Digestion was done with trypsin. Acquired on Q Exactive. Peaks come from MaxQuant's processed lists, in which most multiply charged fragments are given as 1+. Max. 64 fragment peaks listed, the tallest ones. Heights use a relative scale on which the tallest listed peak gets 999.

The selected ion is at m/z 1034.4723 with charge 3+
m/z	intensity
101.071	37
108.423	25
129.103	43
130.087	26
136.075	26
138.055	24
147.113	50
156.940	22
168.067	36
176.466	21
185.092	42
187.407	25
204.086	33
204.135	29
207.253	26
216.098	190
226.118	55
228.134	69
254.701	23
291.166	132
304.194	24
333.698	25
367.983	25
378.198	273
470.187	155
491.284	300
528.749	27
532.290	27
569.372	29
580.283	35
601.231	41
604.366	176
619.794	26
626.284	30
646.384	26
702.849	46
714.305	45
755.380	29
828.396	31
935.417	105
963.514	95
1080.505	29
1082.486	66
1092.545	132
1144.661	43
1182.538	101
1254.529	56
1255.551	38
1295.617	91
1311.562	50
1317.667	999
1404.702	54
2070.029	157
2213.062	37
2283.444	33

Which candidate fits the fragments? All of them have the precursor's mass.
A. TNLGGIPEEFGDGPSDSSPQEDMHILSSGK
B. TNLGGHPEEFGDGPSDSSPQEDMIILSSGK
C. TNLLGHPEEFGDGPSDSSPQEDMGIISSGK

TNLGGHPEEFGDGPSDSSPQEDMIILSSGK, labeled B. Match counts for b and y ions: 7 for A, 17 for B and 7 for C.

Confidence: 99%
Peak assignments:
| m/z | ion |
|---|---|
| 147.113 | y1 |
| 204.135 | y2 |
| 291.166 | y3 |
| 378.198 | y4 |
| 491.284 | y5 |
| 604.366 | y6 |
| 963.514 | y9 |
| 1092.545 | y10 |
| 1317.667 | y12 |
| 1404.702 | y13 |
| 702.849 | y13 2+ |
| 216.098 | b2 |
| 580.283 | b6 |
| 935.417 | b9 |
| 1082.486 | b10 |
| 1254.529 | b12 |
| 1311.562 | b13 |
| 129.103 | y1-H2O |
| 130.087 | y1-NH3 |
| 185.092 | PS internal |
| 226.118 | PQ internal |
| 228.134 | NL internal |
| 470.187 | PQED internal |
| 601.231 | PQEDM internal |
| 101.071 | imm(Q) |